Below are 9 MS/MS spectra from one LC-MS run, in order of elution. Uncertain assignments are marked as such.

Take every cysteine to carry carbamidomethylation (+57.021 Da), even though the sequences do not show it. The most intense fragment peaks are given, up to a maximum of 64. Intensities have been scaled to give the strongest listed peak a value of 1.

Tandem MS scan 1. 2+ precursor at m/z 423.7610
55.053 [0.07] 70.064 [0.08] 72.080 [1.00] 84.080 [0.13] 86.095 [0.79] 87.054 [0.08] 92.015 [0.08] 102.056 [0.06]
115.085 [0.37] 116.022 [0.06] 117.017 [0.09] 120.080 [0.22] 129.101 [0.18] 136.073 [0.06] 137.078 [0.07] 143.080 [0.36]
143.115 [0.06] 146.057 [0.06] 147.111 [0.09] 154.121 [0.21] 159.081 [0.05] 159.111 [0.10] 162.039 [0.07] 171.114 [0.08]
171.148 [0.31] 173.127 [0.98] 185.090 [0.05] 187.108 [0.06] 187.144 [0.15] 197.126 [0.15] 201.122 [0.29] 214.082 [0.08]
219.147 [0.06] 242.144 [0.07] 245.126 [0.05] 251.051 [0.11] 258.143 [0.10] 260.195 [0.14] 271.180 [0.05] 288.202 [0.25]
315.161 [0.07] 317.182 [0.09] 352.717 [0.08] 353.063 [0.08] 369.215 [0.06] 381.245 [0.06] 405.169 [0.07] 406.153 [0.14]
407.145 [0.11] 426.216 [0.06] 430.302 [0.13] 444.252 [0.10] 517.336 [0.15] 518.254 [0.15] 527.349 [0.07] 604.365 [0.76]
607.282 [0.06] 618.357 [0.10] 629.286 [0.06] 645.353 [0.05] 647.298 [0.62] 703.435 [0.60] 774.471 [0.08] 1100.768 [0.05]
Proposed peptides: no peptide assigned
Precursor neutral mass: 845.507 Da

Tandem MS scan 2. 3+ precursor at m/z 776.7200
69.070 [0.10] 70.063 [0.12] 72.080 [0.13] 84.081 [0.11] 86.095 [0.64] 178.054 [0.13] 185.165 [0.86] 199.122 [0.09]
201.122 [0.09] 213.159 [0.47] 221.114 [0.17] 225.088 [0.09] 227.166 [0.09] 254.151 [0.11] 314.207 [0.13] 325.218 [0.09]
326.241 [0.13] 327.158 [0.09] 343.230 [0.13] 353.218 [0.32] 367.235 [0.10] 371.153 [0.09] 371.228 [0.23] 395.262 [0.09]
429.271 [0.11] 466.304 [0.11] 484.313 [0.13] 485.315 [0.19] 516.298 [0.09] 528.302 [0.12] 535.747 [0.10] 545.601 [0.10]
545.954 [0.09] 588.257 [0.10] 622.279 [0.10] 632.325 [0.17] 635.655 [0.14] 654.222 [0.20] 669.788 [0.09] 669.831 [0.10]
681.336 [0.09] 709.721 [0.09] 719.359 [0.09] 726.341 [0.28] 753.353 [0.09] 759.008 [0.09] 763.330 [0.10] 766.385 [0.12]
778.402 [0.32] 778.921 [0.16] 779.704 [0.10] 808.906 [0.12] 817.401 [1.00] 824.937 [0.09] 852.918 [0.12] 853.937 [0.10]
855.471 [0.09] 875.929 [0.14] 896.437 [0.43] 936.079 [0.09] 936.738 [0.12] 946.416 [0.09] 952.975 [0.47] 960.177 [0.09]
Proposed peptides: no confident match
Precursor neutral mass: 2327.138 Da

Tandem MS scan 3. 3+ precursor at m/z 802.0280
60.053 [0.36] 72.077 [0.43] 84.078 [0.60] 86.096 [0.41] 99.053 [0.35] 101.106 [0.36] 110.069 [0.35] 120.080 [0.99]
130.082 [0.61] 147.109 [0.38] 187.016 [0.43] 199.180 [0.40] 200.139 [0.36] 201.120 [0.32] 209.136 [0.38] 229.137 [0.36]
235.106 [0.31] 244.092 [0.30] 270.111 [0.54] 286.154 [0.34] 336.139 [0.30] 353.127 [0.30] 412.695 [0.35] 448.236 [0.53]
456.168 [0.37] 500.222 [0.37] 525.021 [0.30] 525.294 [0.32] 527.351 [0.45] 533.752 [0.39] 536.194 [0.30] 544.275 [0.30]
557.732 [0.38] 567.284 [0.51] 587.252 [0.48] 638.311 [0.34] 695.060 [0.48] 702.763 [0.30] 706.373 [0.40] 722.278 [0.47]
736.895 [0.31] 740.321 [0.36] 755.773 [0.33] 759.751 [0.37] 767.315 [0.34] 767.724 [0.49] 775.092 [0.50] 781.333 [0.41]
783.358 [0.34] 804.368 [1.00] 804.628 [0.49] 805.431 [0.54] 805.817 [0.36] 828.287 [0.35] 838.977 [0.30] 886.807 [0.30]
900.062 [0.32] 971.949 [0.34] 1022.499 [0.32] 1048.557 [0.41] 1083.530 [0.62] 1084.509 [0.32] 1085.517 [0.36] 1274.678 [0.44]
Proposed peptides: not identified
Precursor neutral mass: 2403.062 Da

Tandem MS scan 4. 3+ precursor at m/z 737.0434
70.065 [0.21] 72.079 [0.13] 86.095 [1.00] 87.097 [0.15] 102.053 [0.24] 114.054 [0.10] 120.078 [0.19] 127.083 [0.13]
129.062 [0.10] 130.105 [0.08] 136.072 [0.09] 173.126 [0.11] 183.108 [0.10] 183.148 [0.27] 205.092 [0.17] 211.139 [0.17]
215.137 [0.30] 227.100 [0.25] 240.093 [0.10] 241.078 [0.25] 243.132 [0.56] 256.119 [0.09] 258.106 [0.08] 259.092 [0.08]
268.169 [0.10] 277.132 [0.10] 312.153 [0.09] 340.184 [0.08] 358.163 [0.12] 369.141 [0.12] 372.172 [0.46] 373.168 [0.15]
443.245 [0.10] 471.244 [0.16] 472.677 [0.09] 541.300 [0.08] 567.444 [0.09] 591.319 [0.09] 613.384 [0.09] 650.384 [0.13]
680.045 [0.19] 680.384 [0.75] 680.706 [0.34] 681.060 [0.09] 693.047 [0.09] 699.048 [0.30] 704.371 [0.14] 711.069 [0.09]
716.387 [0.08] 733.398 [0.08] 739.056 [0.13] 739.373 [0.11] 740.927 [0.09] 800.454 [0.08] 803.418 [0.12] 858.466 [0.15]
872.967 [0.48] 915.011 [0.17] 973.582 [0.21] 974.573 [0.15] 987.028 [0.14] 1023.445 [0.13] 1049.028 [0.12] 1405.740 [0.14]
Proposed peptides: no reliable match
Precursor neutral mass: 2208.108 Da

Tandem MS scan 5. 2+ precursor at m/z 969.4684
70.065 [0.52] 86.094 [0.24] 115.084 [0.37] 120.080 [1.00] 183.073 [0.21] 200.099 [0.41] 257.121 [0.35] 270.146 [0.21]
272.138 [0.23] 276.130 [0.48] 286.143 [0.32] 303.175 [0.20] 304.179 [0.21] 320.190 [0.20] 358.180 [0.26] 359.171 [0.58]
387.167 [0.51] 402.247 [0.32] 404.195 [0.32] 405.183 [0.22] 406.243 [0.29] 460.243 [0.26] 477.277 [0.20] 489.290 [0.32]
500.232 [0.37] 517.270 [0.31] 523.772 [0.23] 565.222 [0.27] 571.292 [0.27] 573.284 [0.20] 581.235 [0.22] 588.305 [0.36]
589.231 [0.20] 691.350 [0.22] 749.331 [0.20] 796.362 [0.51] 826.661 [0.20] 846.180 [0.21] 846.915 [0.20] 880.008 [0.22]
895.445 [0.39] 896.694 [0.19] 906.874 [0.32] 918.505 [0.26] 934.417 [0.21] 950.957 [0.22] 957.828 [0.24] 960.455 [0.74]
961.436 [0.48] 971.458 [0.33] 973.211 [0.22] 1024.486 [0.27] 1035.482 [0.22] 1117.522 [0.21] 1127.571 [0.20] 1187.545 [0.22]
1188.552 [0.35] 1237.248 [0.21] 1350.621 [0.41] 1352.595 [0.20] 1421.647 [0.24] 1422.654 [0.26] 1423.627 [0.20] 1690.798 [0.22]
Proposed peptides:
* QAGFLAYYEVCSFVQR (99%)
Share of listed intensity explained: 37%; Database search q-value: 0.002; Precursor neutral mass: 1936.922 Da; Stretches of unproven order: Q1-G3, C11-F13, Q15-R16
Fragment assignments:
imm L/I	86.094
imm F	120.080
b2-NH3	183.073
b3	257.121
y2	303.175
b4-NH3	387.167
y3	402.247
b4	404.195
b5	517.270
b6-NH3	571.292
b6	588.305
y6	796.362
y7	895.445
precursor-H2O 2+	960.455
y8	1024.486
y9	1187.545
y10	1350.621
y11	1421.647
y11 M+1	1422.654

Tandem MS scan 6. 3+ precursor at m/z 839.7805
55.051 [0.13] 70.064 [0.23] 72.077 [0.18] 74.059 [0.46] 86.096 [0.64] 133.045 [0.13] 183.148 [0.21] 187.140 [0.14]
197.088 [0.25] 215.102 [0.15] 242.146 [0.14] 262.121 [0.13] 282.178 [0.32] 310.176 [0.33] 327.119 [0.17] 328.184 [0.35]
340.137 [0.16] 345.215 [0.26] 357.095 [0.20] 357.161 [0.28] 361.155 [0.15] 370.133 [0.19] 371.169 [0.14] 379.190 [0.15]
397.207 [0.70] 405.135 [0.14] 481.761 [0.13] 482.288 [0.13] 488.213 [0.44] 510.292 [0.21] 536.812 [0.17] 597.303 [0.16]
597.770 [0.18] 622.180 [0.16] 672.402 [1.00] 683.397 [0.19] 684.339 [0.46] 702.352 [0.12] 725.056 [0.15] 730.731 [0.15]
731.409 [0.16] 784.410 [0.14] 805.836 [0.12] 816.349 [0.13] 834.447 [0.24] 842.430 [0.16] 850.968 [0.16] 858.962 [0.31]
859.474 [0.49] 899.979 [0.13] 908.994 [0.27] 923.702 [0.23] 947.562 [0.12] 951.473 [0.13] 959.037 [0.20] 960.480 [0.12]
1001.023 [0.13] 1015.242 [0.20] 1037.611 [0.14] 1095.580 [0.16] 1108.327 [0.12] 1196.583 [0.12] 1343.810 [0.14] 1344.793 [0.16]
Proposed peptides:
* [+42.0106]-ATLCLTVNSGDPPLGALLAVEHVK (90%)
Share of listed intensity explained: 39%; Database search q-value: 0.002; Precursor neutral mass: 2516.320 Da; Stretches of unproven order: A1-T2, N8-D11, P12-V23
Fragment assignments:
imm P	70.064
y1 2+	74.059
imm L/I	86.096
b2-H2O	197.088
b2	215.102
b3-H2O	310.176
b3	328.184
b4	488.213
y10-NH3 2+	510.292
y13 2+	672.402
b6-H2O	684.339
b6	702.352
y17 2+	858.962
y18-NH3 2+	899.979
y19 2+	959.037
y21 2+	1095.580
y13	1343.810

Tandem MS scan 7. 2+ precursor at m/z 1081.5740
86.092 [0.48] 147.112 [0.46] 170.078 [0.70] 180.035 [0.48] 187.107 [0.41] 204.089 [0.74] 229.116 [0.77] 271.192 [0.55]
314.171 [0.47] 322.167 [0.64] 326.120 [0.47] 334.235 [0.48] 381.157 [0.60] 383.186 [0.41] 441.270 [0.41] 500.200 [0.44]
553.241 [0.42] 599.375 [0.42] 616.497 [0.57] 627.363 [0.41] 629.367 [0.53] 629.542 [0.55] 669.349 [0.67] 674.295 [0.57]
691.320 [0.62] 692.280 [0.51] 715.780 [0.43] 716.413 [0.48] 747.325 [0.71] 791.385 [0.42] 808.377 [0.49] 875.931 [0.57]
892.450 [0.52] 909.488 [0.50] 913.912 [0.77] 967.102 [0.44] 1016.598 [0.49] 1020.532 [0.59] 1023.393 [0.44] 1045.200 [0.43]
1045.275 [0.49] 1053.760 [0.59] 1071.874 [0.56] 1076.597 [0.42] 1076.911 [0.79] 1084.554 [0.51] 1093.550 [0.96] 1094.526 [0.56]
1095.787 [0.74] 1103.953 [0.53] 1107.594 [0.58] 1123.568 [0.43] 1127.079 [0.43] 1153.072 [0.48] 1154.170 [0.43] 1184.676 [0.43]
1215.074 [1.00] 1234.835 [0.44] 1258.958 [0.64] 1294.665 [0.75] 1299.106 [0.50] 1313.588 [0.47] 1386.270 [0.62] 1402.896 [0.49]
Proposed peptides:
* LSLEALLESITTTVQDTEAK (60%)
Precursor neutral mass: 2161.133 Da
Fragment assignments:
y1	147.112
a6	599.375
b6	627.363
y6-NH3	674.295
y6	691.320
y10	1093.550

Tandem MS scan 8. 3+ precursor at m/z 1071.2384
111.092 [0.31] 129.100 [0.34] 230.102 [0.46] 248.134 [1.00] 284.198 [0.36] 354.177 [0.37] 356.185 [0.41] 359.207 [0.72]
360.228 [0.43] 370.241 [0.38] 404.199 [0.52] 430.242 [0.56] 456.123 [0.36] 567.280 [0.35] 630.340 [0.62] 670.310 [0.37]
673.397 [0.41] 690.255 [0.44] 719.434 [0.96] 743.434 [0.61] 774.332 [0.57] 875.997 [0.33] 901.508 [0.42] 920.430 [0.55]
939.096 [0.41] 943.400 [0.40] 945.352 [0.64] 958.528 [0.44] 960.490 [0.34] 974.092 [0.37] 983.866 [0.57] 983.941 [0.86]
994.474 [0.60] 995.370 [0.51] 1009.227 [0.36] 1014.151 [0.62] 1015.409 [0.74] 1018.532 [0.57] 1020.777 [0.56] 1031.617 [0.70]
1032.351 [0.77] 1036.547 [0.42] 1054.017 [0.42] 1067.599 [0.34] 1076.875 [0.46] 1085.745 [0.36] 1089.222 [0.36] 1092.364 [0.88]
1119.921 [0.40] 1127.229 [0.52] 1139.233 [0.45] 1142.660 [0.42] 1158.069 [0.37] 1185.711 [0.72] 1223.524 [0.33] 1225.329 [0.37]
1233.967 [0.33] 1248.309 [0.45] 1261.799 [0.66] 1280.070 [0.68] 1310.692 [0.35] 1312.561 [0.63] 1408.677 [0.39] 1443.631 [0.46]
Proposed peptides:
* SETIATYALCSFANIGSLGIAIGGLTSIAPSR (60%)
Precursor neutral mass: 3210.693 Da
Fragment assignments:
y3	359.207
y4	430.242
y9	901.508
y10	958.528
y12	1142.660

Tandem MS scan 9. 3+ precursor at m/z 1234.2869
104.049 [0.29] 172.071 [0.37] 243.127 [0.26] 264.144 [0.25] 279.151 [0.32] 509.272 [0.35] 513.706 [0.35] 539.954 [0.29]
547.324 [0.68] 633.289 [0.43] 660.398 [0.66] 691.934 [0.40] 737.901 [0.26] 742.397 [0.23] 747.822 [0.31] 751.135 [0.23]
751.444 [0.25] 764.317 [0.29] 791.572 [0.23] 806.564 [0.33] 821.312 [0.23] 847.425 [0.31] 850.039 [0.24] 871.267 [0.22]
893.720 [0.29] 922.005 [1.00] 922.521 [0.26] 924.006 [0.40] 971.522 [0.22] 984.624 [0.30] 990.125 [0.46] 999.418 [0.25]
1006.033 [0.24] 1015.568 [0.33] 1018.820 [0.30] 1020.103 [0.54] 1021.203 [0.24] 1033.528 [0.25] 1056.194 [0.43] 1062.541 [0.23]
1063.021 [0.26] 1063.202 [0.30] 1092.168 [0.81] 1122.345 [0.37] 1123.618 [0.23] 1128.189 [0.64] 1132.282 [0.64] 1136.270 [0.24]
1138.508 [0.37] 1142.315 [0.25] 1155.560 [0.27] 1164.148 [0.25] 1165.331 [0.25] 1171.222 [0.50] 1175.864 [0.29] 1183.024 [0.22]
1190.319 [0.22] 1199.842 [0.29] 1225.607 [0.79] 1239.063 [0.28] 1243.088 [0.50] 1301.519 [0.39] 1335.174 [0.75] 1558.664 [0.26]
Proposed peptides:
* [-17.0265]-QYLAQEGVIDQISNIIVGADSDPFSSFYLPGFVK (60%)
Precursor neutral mass: 3699.839 Da
Fragment assignments:
y5	547.324
y6	660.398

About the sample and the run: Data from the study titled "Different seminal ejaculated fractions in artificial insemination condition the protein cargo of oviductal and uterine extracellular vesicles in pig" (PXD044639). Sample from Sus scrofa domesticus. Oviductal flushing EVs isolated by serial ultracentrifugation; in-solution trypsin digestion with ProteaseMax, DTT/IAA; AdvanceBio Peptide Mapping C18 column, 0–40% acetonitrile gradient; Agilent 6550 Q-TOF, positive ESI, auto MS/MS. Conditions of this sample: strain: Large White x Landrace crossbred sows; time: day 6 after onset of estrus or insemination; method: Agilent 6550 Q-TOF, reversed-phase C18, positive ESI, auto MS/MS. Digestion of the proteins employed trypsin. The fragments were produced by CID.